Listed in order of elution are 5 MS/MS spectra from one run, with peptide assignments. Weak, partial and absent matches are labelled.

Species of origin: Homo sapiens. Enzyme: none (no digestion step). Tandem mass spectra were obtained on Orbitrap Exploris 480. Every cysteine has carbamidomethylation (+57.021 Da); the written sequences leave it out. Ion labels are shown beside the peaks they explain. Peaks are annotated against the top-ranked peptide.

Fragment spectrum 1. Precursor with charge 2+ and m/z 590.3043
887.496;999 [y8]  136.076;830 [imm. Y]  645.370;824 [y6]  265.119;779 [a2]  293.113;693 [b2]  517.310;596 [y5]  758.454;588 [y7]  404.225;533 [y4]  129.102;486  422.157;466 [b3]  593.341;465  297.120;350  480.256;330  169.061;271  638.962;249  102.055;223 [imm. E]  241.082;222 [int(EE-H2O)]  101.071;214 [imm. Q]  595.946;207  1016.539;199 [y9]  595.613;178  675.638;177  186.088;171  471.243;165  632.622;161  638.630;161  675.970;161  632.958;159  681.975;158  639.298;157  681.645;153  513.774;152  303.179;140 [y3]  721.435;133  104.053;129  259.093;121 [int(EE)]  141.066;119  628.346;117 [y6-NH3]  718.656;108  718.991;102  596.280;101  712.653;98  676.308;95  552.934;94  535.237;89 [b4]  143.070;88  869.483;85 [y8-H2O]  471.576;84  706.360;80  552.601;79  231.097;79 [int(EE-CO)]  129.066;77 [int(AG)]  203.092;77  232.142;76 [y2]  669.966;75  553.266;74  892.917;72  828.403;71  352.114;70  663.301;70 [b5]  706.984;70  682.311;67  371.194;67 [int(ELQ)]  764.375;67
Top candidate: YEELQITAGR
Confidence in the match: very high, 99%
Alternatives: none
Bond coverage: 8 of 9 | Neutral mass: 1178.594 Da

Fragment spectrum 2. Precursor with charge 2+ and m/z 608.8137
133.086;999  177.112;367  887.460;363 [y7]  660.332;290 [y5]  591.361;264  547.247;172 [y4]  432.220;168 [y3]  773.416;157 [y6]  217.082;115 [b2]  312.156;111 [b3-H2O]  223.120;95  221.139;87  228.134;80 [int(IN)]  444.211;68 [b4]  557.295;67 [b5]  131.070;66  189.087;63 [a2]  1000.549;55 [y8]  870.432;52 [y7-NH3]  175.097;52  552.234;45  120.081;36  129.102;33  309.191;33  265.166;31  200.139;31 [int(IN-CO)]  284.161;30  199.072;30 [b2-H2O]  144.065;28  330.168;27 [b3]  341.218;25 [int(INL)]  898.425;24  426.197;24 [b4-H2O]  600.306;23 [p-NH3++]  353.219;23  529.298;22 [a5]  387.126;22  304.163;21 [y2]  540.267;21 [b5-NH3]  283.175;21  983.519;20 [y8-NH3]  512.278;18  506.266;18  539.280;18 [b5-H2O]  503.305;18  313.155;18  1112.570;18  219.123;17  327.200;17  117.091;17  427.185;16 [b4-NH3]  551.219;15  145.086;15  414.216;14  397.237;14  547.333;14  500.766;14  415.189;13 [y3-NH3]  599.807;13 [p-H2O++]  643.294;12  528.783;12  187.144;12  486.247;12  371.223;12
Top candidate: DTINLLDQRE
Confidence in the match: very high, 99%
Alternatives: none
Bond coverage: 7 of 9 | Species: Homo sapiens | Neutral mass: 1215.613 Da

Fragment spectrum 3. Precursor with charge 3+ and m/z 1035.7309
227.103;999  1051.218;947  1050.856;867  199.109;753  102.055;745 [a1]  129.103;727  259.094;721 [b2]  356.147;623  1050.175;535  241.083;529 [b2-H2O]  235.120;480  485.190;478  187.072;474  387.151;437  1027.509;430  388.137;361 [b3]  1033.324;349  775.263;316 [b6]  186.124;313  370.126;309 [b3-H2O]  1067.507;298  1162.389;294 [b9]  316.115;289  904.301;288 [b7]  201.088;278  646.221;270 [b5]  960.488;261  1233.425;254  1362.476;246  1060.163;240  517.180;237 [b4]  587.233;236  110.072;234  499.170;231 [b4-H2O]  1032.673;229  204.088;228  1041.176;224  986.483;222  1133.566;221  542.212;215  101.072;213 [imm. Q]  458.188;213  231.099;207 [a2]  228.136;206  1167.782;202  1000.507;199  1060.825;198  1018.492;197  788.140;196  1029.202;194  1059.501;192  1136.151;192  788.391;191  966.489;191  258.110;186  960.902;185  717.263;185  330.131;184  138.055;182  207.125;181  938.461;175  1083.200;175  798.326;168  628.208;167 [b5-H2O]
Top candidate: EEEEEEEEEEEDQDM[Oxidation]DADDRVVVEY
Confidence in the match: moderate, 65%
Alternatives: EEEEEEEEENEDHQM[Oxidation]NCHNTRIMQ [very low, 20%]
Neutral mass: 3104.171 Da

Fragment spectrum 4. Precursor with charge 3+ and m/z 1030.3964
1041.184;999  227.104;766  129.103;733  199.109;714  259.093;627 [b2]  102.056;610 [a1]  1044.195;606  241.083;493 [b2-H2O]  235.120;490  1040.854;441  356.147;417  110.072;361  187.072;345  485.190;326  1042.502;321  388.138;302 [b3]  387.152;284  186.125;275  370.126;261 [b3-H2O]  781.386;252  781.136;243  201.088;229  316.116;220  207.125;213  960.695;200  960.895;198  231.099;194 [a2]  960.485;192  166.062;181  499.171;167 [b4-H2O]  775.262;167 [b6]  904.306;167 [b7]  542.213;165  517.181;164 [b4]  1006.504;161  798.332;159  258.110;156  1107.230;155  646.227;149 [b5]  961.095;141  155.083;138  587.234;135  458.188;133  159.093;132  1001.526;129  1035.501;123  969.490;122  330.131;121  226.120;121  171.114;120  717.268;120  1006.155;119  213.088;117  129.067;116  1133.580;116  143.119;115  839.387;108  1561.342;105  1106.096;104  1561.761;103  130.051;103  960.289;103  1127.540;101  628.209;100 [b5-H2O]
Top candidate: EEEEEEEEEEEDQDMDADDRVVVEY
Confidence in the match: moderate, 65%
Alternatives: EEEEEEEEENEDHQMNCHNTRIMQ [very low, 25%]
Neutral mass: 3088.167 Da

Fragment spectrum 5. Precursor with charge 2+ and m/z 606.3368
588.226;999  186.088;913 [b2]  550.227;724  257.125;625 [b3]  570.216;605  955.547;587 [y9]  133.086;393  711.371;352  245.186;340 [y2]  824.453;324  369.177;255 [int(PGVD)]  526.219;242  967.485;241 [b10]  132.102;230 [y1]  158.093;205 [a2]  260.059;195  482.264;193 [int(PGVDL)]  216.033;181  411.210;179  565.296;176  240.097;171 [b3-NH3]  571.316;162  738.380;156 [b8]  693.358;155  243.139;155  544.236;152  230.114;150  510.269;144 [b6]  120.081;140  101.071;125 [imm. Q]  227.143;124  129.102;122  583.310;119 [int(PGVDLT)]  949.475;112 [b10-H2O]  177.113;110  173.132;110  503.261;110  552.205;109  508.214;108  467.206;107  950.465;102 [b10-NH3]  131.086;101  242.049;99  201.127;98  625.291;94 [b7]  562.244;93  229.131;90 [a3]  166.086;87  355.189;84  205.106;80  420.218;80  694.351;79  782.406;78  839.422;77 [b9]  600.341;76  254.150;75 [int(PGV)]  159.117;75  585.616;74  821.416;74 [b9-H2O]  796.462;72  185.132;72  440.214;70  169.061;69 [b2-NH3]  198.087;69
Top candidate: NAAPGVDLTQLL
Confidence in the match: very high, 99%
Alternatives: none
Bond coverage: 8 of 11 | Species: Homo sapiens | Neutral mass: 1210.659 Da